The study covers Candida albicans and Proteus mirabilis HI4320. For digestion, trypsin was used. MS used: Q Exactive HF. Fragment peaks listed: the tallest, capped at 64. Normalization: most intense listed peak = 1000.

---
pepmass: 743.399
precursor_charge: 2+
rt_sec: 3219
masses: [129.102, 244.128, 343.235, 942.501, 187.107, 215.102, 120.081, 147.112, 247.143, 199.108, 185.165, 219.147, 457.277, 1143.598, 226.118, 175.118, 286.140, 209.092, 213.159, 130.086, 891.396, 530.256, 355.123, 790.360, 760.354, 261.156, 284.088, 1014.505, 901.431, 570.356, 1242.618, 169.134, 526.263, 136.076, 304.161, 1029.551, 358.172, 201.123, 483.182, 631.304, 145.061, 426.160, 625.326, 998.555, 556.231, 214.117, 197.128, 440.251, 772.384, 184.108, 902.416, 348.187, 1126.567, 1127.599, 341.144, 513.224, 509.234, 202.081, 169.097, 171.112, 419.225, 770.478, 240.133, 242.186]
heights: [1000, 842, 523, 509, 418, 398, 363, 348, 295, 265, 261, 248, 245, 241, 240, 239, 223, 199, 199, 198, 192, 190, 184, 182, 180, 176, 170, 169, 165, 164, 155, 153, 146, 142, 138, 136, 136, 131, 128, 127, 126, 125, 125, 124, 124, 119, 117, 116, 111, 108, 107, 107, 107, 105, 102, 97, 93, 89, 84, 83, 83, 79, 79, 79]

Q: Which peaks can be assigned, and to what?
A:
| m/z | ion |
|---|---|
| 147.112 | y1 |
| 343.235 | y3 |
| 457.277 | y4 |
| 570.356 | y5 |
| 770.478 | y7 |
| 1029.551 | y10 |
| 1143.598 | y11 |
| 145.061 | b2 |
| 244.128 | b3 |
| 129.102 | y1-H2O |
| 130.086 | y1-NH3 |
| 440.251 | y4-NH3 |
| 1126.567 | y11-NH3 |
| 226.118 | b3-H2O |
| 526.263 | b6-H2O |
| 358.172 | internal VNSG |

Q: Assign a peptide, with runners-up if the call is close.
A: SGVVNSGDTVLNPVK (99%)